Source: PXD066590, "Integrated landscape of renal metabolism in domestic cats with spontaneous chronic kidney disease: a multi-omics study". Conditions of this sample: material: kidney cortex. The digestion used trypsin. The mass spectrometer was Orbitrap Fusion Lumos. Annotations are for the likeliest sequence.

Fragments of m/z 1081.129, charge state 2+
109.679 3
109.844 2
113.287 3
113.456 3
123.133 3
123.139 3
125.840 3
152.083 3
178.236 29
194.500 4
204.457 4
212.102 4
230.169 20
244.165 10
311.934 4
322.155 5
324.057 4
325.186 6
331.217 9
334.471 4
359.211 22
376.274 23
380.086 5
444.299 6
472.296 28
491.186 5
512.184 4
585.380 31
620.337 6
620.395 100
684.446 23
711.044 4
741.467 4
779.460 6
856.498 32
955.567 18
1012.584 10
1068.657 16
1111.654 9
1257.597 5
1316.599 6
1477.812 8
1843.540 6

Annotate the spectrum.
230.169 -> cleaved tag; 331.217 -> a1; 359.211 -> b1; 376.274 -> y1; 444.299 -> a2; 472.296 -> b2; 585.380 -> b3; 620.395 -> y3; 684.446 -> b4; 741.467 -> b5; 856.498 -> b6; 955.567 -> b7; 1012.584 -> b8; 1111.654 -> b9; 1477.812 -> y12

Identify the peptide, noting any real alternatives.
  (+229.16)-EILVGDVGVTITDPFK(+229.16) [99%]

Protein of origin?
ADF-H domain-containing protein (DSTN, A0ABI7VVZ3), residues 71 to 86.

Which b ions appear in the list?
b1, b2, b3, b4, b5, b6, b7, b8 and b9.